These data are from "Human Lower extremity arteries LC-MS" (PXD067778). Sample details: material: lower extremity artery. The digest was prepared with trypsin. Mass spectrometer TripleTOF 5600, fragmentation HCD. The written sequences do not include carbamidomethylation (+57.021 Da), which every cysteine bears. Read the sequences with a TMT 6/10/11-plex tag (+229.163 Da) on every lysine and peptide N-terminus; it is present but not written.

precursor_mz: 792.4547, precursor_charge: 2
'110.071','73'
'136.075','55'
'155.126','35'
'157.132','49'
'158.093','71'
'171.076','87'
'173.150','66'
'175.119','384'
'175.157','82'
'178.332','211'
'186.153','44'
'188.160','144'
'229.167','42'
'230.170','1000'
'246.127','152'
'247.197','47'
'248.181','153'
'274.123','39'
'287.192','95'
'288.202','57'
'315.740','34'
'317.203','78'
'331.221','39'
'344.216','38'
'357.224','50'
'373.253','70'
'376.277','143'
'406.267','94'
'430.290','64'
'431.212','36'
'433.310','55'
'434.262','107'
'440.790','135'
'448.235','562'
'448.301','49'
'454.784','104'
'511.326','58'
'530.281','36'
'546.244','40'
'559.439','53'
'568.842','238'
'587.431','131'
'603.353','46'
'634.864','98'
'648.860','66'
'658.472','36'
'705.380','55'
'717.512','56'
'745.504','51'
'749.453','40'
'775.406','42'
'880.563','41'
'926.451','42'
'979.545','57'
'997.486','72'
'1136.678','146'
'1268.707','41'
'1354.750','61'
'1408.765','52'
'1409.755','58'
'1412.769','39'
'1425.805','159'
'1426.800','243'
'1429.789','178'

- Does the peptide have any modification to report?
  No, there is none to report.

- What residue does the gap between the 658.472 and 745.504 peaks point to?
  A residue mass of 87.032, that of serine (S), matches the observed gap of 87.032.

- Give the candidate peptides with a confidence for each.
  KASYLDCIR (99%)

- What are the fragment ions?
  136.075 immonium Y, 158.093 y1-NH3, 175.119 y1, 230.170 tag ion, 288.202 y2, 431.212 y3-NH3, 448.235 y3, 454.784 b4 2+, 511.326 b5 2+, 546.244 y4-NH3, 559.439 a1, 568.842 b6 2+, 587.431 b1, 648.860 b7 2+, 658.472 b2, 717.512 a3, 745.504 b3, 926.451 y7, 997.486 y8, 1136.678 b6